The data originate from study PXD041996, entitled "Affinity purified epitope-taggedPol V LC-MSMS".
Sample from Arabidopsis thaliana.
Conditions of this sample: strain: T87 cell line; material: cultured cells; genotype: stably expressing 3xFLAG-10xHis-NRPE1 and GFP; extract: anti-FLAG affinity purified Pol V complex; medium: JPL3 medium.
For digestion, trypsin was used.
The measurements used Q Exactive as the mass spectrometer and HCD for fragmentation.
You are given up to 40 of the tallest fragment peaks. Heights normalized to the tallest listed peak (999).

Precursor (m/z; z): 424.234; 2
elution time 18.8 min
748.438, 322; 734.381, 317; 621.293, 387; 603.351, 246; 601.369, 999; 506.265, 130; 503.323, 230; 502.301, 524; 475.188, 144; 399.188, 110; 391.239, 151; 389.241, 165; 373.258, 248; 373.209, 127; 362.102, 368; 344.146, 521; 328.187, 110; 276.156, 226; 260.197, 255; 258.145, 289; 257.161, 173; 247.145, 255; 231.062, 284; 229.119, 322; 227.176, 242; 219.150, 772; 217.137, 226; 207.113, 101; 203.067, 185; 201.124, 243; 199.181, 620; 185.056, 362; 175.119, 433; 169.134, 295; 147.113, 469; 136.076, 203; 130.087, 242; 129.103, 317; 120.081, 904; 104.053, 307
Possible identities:
  IIDDMIK (99%)
PTMs: none; Intensity explained: 35%; Cleavages seen: 6 of 6; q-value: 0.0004; Residues the ladder does not order: none
Annotation:
m/z 104.053: imm. M
m/z 129.103: y1-H2O
m/z 130.087: y1-NH3
m/z 147.113: y1
m/z 199.181: a2
m/z 227.176: b2
m/z 260.197: y2
m/z 344.146: int IDD
m/z 362.102: int DDM
m/z 391.239: y3
m/z 475.188: int IDDM
m/z 506.265: y4
m/z 621.293: y5
m/z 734.381: y6